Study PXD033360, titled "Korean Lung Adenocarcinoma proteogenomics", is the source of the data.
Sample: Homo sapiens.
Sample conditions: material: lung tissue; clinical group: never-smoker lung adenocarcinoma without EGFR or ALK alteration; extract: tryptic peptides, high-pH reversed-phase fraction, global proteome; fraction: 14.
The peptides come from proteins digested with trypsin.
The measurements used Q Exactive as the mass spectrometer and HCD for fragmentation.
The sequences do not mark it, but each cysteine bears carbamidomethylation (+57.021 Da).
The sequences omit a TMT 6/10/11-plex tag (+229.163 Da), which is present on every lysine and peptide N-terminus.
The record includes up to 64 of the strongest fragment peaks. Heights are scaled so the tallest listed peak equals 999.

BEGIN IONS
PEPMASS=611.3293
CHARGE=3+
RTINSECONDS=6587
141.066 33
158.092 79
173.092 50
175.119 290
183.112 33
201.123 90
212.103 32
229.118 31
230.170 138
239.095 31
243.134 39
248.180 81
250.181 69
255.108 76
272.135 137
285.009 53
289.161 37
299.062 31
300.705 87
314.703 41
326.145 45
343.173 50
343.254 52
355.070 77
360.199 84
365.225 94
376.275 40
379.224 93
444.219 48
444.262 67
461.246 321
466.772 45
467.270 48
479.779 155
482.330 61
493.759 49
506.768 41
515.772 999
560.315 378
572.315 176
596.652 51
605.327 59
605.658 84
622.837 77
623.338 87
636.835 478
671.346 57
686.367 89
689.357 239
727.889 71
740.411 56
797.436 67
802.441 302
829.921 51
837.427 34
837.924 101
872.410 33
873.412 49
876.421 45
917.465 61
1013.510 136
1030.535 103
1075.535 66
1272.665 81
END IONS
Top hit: IREEGTDLEVTANR
Confidence: 0.99
Also possible: n/a
Error: +1.2 ppm
Matched intensity: 77%
Cleavages seen: 12 of 13
Species: Homo sapiens
Measured neutral mass: 1830.966 Da
Order not shown by the fragments: G5-T6
Interpreted peaks:
175.119 y1
289.161 y2
360.199 y3
461.246 y4
560.315 y5
689.357 y6
802.441 y7
917.465 y8
1075.535 y10
343.254 b1
250.181 b2++
314.703 b3++
379.224 b4++
1030.535 b7
515.772 b7++
572.315 b8++
1272.665 b9
636.835 b9++
686.367 b10++
158.092 y1-NH3
272.135 y2-NH3
343.173 y3-NH3
444.219 y4-NH3
671.346 y6-H2O
482.330 b2-NH3
740.411 b4-NH3
797.436 b5-NH3
1013.510 b7-NH3
506.768 b7-H2O++
727.889 b11-H2O++
605.327 prec-H2O+++
605.658 prec-NH3+++
173.092 internal TA
183.112 internal VT-H2O
201.123 internal VT
229.118 internal DL
243.134 internal LE
230.170 whole tag